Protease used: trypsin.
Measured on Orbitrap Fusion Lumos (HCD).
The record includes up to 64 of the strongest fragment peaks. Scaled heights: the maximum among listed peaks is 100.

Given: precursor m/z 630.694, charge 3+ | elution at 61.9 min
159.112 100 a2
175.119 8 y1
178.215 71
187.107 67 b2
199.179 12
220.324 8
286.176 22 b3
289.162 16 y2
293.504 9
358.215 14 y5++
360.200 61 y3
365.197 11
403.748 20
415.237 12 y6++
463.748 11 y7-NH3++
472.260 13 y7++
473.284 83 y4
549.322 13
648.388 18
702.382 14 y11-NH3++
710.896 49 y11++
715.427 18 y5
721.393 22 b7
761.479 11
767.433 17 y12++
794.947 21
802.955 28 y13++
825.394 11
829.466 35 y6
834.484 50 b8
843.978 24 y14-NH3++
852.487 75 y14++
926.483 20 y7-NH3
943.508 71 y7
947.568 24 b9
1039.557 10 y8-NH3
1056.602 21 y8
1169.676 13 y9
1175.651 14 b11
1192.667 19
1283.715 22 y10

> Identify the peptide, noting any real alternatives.
SVVALHNLINNK(gg)IANR
Reliability: 99%

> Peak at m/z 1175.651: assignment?
The identity of the m/z 1175.651 peak is b11: the first 11 residues (SVVALHNLINN), charge 1+.

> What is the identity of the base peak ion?
The ion observed at m/z 159.112 is a2. It represents the first 2 residues (SV), charge 1+, minus CO.

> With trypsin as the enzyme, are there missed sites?
Zero missed sites.

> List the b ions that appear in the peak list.
b2, b3, b7, b8, b9 and b11.